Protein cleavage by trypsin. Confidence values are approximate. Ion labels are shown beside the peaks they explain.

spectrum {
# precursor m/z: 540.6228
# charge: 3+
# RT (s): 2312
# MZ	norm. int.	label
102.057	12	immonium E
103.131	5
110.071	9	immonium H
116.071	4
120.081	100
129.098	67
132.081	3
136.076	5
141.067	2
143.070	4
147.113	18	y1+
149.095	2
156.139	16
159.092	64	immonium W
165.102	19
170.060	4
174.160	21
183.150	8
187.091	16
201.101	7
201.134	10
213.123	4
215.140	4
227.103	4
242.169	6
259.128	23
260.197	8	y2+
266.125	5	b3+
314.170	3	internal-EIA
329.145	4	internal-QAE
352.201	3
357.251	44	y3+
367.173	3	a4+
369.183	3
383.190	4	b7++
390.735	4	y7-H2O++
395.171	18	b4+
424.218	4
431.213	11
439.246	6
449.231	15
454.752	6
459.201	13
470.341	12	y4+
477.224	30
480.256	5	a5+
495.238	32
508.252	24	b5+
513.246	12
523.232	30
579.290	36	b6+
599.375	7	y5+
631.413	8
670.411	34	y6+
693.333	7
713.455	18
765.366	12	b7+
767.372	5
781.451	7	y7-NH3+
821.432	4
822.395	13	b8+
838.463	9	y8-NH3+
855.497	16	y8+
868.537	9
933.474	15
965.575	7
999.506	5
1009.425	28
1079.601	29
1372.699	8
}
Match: AGHEIAWGQAELPLK (99%)
Formula: C74H114N20O21 | Measured neutral mass: 1618.847 Da